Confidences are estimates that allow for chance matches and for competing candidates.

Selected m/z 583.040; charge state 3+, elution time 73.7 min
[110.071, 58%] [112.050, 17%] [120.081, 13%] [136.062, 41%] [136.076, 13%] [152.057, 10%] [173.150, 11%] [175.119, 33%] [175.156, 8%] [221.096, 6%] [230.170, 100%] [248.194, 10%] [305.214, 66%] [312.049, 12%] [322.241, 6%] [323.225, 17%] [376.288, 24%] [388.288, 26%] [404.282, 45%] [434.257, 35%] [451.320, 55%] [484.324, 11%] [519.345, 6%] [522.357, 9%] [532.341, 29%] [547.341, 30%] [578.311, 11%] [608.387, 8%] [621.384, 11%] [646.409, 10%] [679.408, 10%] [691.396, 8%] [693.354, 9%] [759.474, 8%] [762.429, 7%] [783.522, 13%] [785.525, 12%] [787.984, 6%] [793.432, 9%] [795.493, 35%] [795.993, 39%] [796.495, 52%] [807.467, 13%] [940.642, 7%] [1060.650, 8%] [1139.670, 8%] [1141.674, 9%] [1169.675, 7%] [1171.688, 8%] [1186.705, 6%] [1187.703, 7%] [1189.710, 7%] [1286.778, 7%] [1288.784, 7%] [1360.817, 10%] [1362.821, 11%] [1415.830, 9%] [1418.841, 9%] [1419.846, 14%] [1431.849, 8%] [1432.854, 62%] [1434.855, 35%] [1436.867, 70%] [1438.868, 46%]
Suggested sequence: (tmtpro)-VQFQGK(tmtpro)K(tmtpro)
Match probability: 98%
Theoretical neutral mass: 1746.0974 Da
Matched intensity: 21%
Bonds covered: 5 of 6
Protein: Lupus La protein (SSB, P05455)
Neutral mass: 1746.098 Da
Peak assignments: 120.081 (immonium F) | 305.214 (tag ion) | 376.288 (a1) | 404.282 (b1) | 451.320 (y1) | 532.341 (b2) | 608.387 (y5 2+) | 679.408 (b3) | 807.467 (b4) | 940.642 (y3)

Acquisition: The sample is from Homo sapiens. enzyme=trypsin. The mass spectrometer used was Orbitrap Exploris 480, with HCD as the fragmentation method.